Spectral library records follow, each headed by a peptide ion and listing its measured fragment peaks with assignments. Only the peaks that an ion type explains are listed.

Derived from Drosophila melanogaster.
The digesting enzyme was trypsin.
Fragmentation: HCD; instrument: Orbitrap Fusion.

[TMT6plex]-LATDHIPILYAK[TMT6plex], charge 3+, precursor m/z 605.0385
136.076 5 <immonium Y>
230.170 39 <cleaved tag>
315.259 3 <a1>
324.228 7 <internal IPI>
343.254 8 <b1>
376.275 100 <y1>
384.215 23 <b5(2+)>
414.290 6 <b2>
430.286 6 <y2-NH3>
447.312 31 <y2>
515.338 4 <b3>
602.371 3 <b9(2+)>
610.376 32 <y3>
630.365 89 <b4>
723.460 32 <y4>
739.430 10 <a5>
767.424 32 <b5>
836.544 5 <y5>
852.514 3 <a6>
880.509 5 <b6>
933.597 20 <y6>
934.600 21 <y6+i>
Confidence in the match: secure

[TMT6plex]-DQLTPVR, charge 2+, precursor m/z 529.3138
157.109 3 <y1-H2O>
158.093 12 <y1-NH3>
169.134 22 <internal PV-CO>
175.119 100 <y1>
197.129 19 <internal PV>
214.155 7 <internal QL-CO>
230.171 26 <cleaved tag>
242.150 3 <internal QL>
257.161 11 <y2-NH3>
345.198 47 <b1>
354.214 57 <y3-NH3>
371.241 22 <y3>
445.262 12 <a2>
455.262 7 <y4-NH3>
472.289 10 <y4>
473.257 64 <b2>
520.310 10 <prec-H2O(2+)>
558.347 21 <a3>
585.375 10 <y5>
586.342 59 <b3>
659.395 13 <a4>
669.379 27 <b4-H2O>
687.390 73 <b4>
695.423 5 <y6-H2O>
696.404 6 <y6-NH3>
713.433 53 <y6>
766.433 3 <b5-H2O>
784.442 6 <b5>
855.517 8 <a6>
883.512 10 <b6>
Confidence in the match: secure

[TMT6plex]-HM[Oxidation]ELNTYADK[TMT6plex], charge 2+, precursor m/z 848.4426
230.170 100 <cleaved tag>
339.234 59 <a1>
359.249 2 <y1-NH3>
367.229 40 <b1>
376.275 73 <y1>
450.266 13 <b2-CH4SO>
491.302 16 <y2>
514.264 3 <b2>
562.339 19 <y3>
579.308 24 <b3-CH4SO>
615.312 2 <a3>
643.307 5 <b3>
692.392 12 <b4-CH4SO>
725.402 17 <y4>
756.390 2 <b4>
806.435 16 <b5-CH4SO>
816.443 64 <prec-CH4SO(2+)>
826.450 12 <y5>
870.434 3 <b5>
907.483 6 <b6-CH4SO>
923.466 3 <y6-NH3>
940.493 15 <y6>
1053.579 11 <y7>
1070.545 6 <b7-CH4SO>
1141.583 5 <b8-CH4SO>
1164.609 6 <y8-H2O>
1182.619 9 <y8>
1256.610 16 <b9-CH4SO>
1265.656 19 <y9-CH4SO>
Confidence in the match: secure

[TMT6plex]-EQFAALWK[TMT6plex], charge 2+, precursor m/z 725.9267
120.081 3 <immonium F>
159.092 8 <immonium W>
230.170 99 <cleaved tag>
276.134 3 <internal QF>
290.150 4 <internal FAA>
331.218 30 <a1>
347.171 4 <internal QFA>
359.213 58 <b1>
376.276 65 <y1>
418.209 3 <internal QFAA>
459.276 16 <a2>
487.271 58 <b2>
545.328 2 <y2-NH3>
562.355 76 <y2>
606.345 28 <a3>
634.340 48 <b3>
675.439 39 <y3>
677.382 13 <a4>
705.377 73 <b4>
716.922 5 <prec-H2O(2+)>
717.417 8 <prec-NH3(2+)>
746.477 36 <y4>
748.419 12 <a5>
776.414 100 <b5>
817.514 31 <y5>
861.504 10 <a6>
889.499 68 <b6>
964.582 21 <y6>
1047.583 6 <a7>
1075.568 11 <b7>
1092.642 14 <y7>
Confidence in the match: secure